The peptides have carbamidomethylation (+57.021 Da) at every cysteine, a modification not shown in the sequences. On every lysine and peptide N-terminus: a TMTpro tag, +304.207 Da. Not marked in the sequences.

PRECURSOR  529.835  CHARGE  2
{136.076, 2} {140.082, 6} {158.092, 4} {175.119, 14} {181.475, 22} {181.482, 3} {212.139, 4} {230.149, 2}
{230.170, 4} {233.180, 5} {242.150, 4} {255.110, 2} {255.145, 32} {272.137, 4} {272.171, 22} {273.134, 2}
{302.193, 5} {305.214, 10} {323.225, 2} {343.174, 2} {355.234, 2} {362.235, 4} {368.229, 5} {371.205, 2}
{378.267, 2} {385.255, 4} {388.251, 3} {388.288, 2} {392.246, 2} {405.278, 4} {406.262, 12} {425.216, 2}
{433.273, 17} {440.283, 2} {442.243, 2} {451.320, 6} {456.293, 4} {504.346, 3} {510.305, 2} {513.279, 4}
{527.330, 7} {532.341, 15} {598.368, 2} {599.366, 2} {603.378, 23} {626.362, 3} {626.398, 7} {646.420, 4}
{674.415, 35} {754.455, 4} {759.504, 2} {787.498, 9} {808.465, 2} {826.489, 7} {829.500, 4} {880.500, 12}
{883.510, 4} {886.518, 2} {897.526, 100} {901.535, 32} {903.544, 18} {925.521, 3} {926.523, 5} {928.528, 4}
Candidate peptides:
  QVAALPR (confidence 99%)
Calculated mass: 1057.6569 Da; Cleavages seen: 6 of 6; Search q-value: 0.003; Source protein: 2-iminobutanoate/2-iminopropanoate deaminase (Rida, P52760); Species: Mus musculus; Cleavage: one end was not made by the enzyme; Order not fixed by the main ion series: none
Fragment ions: 158.09 [y1-NH3]; 175.12 [y1]; 242.15 [internal-VAA]; 255.15 [y2-NH3]; 272.17 [y2]; 305.21 [tag ion]; 355.23 [internal-VAAL]; 368.23 [y3-NH3]; 385.26 [y3]; 405.28 [a1]; 433.27 [b1]; 456.29 [y4]; 504.35 [a2]; 510.31 [y5-NH3]; 527.33 [y5]; 532.34 [b2]; 603.38 [b3]; 626.40 [y6]; 646.42 [a4]; 674.42 [b4]; 759.50 [a5]; 787.50 [b5]

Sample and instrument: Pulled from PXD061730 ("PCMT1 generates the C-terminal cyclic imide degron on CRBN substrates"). Organisms in this study: Homo sapiens and Mus musculus. Experimental condition: run type: fraction series; material: hippocampus; tmt channels: wild type and Crbn knockout mice (4 each); fraction: 10. Digest: trypsin. Tandem mass spectra were obtained on Orbitrap Eclipse by means of HCD fragmentation.